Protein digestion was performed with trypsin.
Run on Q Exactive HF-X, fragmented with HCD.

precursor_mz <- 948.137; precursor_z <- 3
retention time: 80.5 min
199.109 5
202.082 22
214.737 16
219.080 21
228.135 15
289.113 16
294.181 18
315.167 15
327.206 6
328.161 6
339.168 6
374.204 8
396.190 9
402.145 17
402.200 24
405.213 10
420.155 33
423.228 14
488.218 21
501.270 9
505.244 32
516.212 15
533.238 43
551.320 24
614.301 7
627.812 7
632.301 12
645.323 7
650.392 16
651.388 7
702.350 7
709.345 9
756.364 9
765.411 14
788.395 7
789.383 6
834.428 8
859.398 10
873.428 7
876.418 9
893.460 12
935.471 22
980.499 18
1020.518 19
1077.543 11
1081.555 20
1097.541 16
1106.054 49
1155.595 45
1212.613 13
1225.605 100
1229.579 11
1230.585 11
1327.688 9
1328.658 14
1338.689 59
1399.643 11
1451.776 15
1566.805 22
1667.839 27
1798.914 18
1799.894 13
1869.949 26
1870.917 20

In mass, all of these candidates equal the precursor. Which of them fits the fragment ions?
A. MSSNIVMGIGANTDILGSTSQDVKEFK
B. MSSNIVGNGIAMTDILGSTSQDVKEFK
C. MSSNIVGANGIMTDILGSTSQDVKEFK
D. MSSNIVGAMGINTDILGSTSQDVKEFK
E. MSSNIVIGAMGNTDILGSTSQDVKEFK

Best fit: B
The number of matched b and y ions is 20 for A, 24 for B, 22 for C, 21 for D and 20 for E.

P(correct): 99%
Peaks accounted for: [(202.082, "SN internal"), (219.080, "b2"), (228.135, "NI internal"), (289.113, "SSN internal"), (294.181, "y2"), (315.167, "SNI internal"), (327.206, "NIV internal"), (328.161, "VGNG internal"), (374.204, "y6-H2O++"), (402.145, "b4-H2O"), (402.200, "SSNI internal"), (405.213, "y3-H2O"), (420.155, "b4"), (423.228, "y3"), (505.244, "a5"), (516.212, "b5-NH3"), (533.238, "b5"), (551.320, "y4"), (614.301, "b6-H2O"), (632.301, "b6"), (650.392, "y5"), (765.411, "y6"), (834.428, "y15++"), (935.471, "y17++"), (980.499, "y8"), (1020.518, "y19++"), (1077.543, "y20++"), (1081.555, "y9"), (1097.541, "y21-NH3++"), (1106.054, "y21++"), (1155.595, "y22++"), (1225.605, "y11"), (1338.689, "y12"), (1451.776, "y13"), (1566.805, "y14"), (1667.839, "y15"), (1798.914, "y16"), (1869.949, "y17")]